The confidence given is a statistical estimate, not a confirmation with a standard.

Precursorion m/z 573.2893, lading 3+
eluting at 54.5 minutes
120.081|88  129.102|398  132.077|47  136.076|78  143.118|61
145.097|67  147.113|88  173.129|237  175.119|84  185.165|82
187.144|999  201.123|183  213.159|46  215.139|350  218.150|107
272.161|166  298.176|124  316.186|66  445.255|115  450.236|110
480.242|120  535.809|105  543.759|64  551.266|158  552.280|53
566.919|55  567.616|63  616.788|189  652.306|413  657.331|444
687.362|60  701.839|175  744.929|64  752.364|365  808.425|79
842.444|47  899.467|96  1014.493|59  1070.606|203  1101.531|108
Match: TLTVAMSDGGKPDNVGR
Match confidence: near certain, 99%
Mods: none
Bond coverage: 11 of 16
From protein: Alanine--tRNA ligase (NEMVEDRAFT_v1g189992, A7SHU9)
Taxon: Nematostella vectensis
Stretches of unproven order: T1-L2, G10-K11, P12-D13, N14-G16
Assignments:
120.081|88[n/a]  129.102|398[n/a]  132.077|47[n/a]  136.076|78[n/a]  143.118|61[n/a]
145.097|67[n/a]  147.113|88[n/a]  173.129|237[internal TV-CO]  175.119|84[y1]  185.165|82[n/a]
187.144|999[a2]  201.123|183[internal TV]  213.159|46[n/a]  215.139|350[b2]  218.150|107[n/a]
272.161|166[internal TVA]  298.176|124[b3-H2O]  316.186|66[b3]  445.255|115[y4]  450.236|110[y9++]
480.242|120[n/a]  535.809|105[n/a]  543.759|64[n/a]  551.266|158[y11++]  552.280|53[n/a]
566.919|55[n/a]  567.616|63[precursor-NH3+++]  616.788|189[y12++]  652.306|413[y13++]  657.331|444[y6]
687.362|60[n/a]  701.839|175[y14++]  744.929|64[n/a]  752.364|365[y15++]  808.425|79[n/a]
842.444|47[y8]  899.467|96[y9]  1014.493|59[y10]  1070.606|203[n/a]  1101.531|108[y11]

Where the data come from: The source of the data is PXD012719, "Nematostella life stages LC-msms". The analysed material came from Nematostella vectensis. Digest: trypsin. The measurements used Q Exactive as the mass spectrometer and HCD for fragmentation.